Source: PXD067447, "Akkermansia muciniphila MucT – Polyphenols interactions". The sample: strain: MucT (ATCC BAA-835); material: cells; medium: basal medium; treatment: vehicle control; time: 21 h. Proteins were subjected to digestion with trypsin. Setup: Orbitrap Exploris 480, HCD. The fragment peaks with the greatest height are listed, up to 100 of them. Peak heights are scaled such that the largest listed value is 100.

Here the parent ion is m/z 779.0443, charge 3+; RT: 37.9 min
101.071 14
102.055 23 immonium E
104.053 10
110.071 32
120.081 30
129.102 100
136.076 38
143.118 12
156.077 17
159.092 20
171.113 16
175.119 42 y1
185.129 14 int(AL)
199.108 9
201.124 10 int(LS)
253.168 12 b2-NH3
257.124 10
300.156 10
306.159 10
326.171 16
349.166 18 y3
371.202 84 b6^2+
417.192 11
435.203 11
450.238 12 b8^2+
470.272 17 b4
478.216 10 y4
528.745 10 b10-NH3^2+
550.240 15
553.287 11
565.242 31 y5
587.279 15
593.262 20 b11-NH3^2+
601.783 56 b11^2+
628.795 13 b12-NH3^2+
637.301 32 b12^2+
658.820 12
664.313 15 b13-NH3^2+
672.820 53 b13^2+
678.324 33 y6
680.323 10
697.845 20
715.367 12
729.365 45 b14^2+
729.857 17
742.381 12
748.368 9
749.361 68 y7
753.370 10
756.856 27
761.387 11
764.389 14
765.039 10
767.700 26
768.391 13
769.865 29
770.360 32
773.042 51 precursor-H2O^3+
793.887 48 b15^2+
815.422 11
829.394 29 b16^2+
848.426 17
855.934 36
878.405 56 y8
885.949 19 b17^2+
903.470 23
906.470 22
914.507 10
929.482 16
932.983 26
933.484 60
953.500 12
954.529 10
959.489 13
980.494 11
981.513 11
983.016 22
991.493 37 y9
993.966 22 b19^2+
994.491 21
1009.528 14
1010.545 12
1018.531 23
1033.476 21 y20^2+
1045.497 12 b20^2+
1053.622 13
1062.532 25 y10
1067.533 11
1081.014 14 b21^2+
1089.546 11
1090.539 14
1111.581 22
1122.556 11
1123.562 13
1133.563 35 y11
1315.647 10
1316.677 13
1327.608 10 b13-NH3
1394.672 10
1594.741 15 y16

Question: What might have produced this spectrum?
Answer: LRAERDSAACEAALEALSECAR
Match confidence: high

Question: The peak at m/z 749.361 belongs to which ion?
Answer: The ion at m/z 749.361 is y7, corresponding to the last 7 residues (ALSECAR), charge 1+.

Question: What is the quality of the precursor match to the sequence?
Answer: That is an error of +2.3 ppm, since the calculated m/z is 779.0425.

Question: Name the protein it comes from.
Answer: methylmalonyl-CoA mutase (Amuc_1983, B2UNS8), residues 490 to 511.

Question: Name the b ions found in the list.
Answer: b4, b6, b8, b11, b12, b13, b14, b15, b16, b17, b19, b20 and b21.